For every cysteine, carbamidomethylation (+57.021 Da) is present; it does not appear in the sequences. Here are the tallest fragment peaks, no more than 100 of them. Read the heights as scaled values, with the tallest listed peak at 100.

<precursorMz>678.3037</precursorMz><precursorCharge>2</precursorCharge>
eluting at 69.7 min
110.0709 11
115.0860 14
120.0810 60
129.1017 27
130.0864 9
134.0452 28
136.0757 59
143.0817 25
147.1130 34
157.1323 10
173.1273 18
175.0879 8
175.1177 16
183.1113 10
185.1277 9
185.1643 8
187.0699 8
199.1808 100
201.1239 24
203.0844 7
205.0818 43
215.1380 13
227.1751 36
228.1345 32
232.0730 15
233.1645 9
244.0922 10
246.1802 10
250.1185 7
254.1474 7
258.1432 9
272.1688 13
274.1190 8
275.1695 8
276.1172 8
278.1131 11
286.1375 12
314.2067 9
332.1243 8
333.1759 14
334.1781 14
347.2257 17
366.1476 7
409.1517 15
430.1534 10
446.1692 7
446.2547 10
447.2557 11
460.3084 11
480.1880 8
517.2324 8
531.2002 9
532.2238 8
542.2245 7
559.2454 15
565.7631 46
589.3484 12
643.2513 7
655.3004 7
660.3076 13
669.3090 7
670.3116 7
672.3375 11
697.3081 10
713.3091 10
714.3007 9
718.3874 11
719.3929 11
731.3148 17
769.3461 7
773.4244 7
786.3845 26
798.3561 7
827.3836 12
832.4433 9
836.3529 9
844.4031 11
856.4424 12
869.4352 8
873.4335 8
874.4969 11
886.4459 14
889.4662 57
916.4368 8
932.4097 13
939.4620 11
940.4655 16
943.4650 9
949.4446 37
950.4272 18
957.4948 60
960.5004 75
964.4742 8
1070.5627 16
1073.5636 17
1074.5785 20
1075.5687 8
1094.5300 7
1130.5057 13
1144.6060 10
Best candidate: LNMEAINYMAAD
Certainty: high
PTMs: none
Formula: C57H90N14O20S2
Precursor neutral mass: 1354.593 Da
Fragment ions:
134.0452,y1
136.0757,imm(Y)
187.0699,y2-H2O
205.0818,y2
228.1345,b2
276.1172,y3
542.2245,b5-NH3
672.3375,b6
769.3461,b7-NH3
786.3845,b7
932.4097,b8-NH3
949.4446,b8

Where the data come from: Sampled organism(s): Mus musculus. Sample details: material: primary myoblasts; genotype: floxed control (Tnf flox); time: 2 days differentiation; extract: cytoplasmic protein fraction. Proteins were digested with trypsin. The instrument in this experiment was Orbitrap Exploris 480; ions were fragmented by HCD.